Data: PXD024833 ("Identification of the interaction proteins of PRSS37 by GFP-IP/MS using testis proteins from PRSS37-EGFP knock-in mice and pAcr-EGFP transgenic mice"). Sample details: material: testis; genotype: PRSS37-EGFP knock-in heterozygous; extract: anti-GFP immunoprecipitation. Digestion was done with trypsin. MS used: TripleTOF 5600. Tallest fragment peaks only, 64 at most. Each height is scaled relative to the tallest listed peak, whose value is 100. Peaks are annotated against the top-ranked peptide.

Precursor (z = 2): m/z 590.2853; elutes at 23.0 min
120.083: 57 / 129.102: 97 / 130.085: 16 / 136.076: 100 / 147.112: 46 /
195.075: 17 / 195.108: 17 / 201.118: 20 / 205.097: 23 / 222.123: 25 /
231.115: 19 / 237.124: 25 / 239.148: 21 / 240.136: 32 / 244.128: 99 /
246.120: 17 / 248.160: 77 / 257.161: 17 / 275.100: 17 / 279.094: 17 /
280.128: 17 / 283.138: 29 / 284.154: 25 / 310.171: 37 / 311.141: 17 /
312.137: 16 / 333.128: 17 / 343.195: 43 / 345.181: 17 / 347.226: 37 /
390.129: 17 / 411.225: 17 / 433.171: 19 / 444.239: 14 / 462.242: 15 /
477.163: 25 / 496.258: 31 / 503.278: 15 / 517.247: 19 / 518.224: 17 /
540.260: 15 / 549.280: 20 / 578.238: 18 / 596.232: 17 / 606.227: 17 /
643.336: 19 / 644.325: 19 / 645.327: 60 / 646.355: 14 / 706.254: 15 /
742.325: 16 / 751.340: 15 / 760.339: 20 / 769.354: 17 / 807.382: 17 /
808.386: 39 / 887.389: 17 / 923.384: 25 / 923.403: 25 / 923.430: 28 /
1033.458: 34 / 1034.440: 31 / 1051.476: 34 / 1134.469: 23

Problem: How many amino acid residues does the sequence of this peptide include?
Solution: 9 residues long.

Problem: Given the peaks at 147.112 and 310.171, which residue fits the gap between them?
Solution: Between the peaks lies a gap of 163.059, matching tyrosine (Y), for which the residue mass is 163.063.

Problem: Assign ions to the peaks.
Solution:
mz,ion
147.11,y1
310.17,y2
411.23,y3
645.33,y5
760.34,y6
923.40,y7
1051.48,y8
257.16,b2
769.35,b6
1033.46,b8
129.10,y1-H2O
130.09,y1-NH3
1034.44,y8-NH3
239.15,b2-H2O
240.14,b2-NH3
517.25,b4-H2O
518.22,b4-NH3
751.34,b6-H2O
120.08,Imm-F
136.08,Imm-Y

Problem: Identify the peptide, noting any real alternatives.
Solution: KQYDSFTYK
Match probability: 99%

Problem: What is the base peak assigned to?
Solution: Identity of m/z 136.076: Imm-Y - the immonium ion of tyrosine.

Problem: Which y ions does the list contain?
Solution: y1, y2, y3, y5, y6, y7 and y8.

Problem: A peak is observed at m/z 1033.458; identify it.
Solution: The peak at m/z 1033.458 is assigned to b8, which represents the first 8 residues (KQYDSFTY), charge 1+.

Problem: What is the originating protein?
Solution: Transmembrane emp24 domain-containing protein 3 (Tmed3, Q78IS1), residues 87 to 95.